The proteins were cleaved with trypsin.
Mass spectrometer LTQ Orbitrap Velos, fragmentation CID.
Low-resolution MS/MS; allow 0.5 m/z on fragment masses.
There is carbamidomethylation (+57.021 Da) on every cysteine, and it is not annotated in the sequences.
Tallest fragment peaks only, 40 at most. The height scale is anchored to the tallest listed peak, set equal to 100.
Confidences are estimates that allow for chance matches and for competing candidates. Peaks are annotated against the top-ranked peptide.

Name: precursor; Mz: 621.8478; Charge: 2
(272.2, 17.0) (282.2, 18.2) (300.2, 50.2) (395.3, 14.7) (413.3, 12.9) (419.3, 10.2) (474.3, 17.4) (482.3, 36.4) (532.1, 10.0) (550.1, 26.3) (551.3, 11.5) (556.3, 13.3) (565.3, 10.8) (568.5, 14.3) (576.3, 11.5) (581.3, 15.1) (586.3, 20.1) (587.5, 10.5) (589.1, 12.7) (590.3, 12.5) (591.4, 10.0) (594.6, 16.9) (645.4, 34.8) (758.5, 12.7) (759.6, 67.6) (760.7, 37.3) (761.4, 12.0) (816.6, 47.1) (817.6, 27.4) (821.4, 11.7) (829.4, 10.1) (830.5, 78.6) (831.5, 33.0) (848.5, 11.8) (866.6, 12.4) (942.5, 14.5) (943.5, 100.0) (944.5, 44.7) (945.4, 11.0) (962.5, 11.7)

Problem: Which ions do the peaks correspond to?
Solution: y4 at 482.3; y5 at 645.4; y6 at 759.6; y7 at 830.5; y8 at 943.5; y9^2+ at 565.3; b2 at 300.2; b3 at 413.3; b6 at 761.4; b7 at 848.5; b5-NH3 at 581.3; a2 at 272.2; y2 or b2-H2O at 282.2; y3 or b3-H2O at 395.3; y6 isotope at 760.7; y7 isotope at 831.5; y8 isotope at 944.5

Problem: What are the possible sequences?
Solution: LWIANYSLPR(+10)
P(correct): 0.99
Other possibilities: -

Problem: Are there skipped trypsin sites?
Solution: There are none.

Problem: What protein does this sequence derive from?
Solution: U4/U6 small nuclear ribonucleoprotein Prp4 (PRPF4, O43172), residues 179 to 188.